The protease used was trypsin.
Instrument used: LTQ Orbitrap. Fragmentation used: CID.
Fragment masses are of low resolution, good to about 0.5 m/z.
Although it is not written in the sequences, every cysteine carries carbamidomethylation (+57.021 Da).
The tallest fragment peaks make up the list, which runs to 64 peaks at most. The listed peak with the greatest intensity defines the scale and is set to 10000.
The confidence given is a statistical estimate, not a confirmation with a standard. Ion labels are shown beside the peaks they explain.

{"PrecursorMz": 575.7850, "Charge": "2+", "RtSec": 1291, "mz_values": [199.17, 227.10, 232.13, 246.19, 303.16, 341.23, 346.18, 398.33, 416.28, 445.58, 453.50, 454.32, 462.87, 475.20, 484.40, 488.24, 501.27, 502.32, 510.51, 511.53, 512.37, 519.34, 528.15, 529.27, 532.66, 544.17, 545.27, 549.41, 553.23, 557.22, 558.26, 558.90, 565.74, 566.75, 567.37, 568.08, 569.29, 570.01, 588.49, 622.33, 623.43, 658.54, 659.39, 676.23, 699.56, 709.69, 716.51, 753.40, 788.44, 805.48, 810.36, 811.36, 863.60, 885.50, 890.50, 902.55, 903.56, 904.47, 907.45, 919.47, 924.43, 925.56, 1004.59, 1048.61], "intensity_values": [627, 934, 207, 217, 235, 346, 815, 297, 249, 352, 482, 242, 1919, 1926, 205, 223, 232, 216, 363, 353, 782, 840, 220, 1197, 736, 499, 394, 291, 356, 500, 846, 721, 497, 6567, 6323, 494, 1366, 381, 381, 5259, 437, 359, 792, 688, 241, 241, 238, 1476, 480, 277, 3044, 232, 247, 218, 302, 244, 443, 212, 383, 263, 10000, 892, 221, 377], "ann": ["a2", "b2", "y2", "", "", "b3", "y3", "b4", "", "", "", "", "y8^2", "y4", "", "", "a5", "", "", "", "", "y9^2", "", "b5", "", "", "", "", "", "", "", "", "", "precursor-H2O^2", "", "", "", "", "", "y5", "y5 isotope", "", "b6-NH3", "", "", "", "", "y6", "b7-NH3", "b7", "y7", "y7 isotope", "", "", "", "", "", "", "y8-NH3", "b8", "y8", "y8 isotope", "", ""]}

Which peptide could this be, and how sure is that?
1) ILNGMFENGR	high

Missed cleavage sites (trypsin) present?
No site was missed.